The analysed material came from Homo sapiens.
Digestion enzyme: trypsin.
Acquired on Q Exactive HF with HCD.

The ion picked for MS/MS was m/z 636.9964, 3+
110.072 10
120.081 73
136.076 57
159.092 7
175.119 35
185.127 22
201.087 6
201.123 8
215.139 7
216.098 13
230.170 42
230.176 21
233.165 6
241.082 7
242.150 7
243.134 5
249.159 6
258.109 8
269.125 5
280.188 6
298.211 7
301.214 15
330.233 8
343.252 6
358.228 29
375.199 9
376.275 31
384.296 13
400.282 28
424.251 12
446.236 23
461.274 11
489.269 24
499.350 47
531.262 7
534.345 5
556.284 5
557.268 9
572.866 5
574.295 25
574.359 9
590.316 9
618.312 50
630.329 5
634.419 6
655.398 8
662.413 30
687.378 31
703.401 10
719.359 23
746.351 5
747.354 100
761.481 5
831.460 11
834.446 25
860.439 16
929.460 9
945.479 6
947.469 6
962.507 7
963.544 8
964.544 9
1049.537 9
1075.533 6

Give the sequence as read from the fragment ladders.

The 3+ precursor at m/z 636.9964 corresponds to a neutral mass of 1907.967 Da.

y ions in order from the C-terminus, measured from water plus a proton (19.018):
y1 175.119: +156.101 = R
y3 375.199: +200.080 = a gap, perhaps A + E
y4 446.236: +71.037 = A
y5 574.295: +128.059 = Q
y6 687.378: +113.083 = L/I
y7 834.446: +147.068 = F
y8 962.507: +128.061 = Q
y9 1049.537: +87.030 = S
MH+ minus the last y ion: 859.44 = a stretch of undetermined residues

b-ion ladder, read starting at the N-terminus, from a single proton (1.007):
b1 358.228: +357.221 = Q with the terminal +229.16
b2 489.269: +131.041 = M
b3 618.312: +129.043 = E
b4 747.354: +129.042 = possibly E
b5 860.439: +113.085 = L/I
b6 947.469: +87.030 = S
b7 1075.533: +128.064 = Q

That gives (tmt)-QME[129.042 Da]LSQFLQA[200.080 Da]R; these steps do not settle the rest. Any L could be I.

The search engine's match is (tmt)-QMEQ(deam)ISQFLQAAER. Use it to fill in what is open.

Q(deam) weighs 129.043, for the gap of 129.042.
AE weighs 200.080, for the gap of 200.080.
Calculated mass 1907.961 Da; observed 1907.967 Da.

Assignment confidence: near certain
Annotated peaks: 747.354: b4, 120.081: imm F, 618.312: b3, 230.170: whole tag, 175.119: y1, 687.378: y6, 358.228: b1, 834.446: y7, 574.295: y5, 489.269: b2, 446.236: y4, 719.359: a4, 860.439: b5, 216.098: internal-SQ, 461.274: a2, 929.460: b6-H2O, 557.268: y5-NH3, 590.316: a3, 1049.537: y9, 375.199: y3, 201.123: internal-IS, 330.233: a1, 242.150: internal-LQ, 962.507: y8, 215.139: internal-Q(deam)I-CO, 201.087: internal-AE, 1075.533: b7, 945.479: y8-NH3, 947.469: b6, 243.134: internal-Q(deam)I, 556.284: y5-H2O